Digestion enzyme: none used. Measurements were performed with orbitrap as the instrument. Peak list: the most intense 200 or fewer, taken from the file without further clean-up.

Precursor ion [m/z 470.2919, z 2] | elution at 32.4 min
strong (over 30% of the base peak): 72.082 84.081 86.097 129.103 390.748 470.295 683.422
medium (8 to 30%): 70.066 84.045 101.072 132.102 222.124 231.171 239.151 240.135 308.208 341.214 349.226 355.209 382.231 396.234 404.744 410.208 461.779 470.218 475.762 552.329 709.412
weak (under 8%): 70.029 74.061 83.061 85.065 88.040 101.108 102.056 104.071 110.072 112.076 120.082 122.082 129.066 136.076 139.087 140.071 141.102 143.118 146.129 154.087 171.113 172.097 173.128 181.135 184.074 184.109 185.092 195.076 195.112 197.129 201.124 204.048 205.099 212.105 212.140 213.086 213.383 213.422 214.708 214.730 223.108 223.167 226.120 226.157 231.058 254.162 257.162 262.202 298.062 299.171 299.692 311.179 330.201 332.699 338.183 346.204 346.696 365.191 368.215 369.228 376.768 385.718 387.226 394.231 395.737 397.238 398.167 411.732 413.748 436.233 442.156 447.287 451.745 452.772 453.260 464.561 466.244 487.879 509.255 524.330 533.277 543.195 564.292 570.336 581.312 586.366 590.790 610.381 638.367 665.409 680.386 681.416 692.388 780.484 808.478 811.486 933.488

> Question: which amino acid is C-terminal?
Leucine or isoleucine [L/I].

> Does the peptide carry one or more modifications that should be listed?
Nope.

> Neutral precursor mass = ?
It comes to 938.569 Da, via (m/z − 1.00728) × 2.

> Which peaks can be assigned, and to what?
683.422 → y7
84.081 → Imm-K-17
72.082 → Imm-V
86.097 → Imm-L/I
132.102 → y1
709.412 → b7
404.744 → b8^2
240.135 → b2-17
355.209 → b7^2
239.151 → b2-18
552.329 → int. PRGAAV
70.066 → Imm-P
101.072 → Imm-Q
84.045 → Imm-Q-17
396.234 → b8-17^2
461.779 → prec-17^2
231.171 → y2
257.162 → b2
811.486 → y8
453.260 → int. PRGAA
692.388 → b7-17
681.416 → a7
808.478 → b8
101.108 → a1
346.696 → b7-17^2
780.484 → a8
586.366 → y6
346.204 → b7-18^2
311.179 → b6-17^2
299.171 → int. GAAV
395.737 → b8-18^2

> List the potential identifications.
- KQPRGAAVL (very strong, 99%)

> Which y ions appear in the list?
y1, y2, y6, y7 and y8.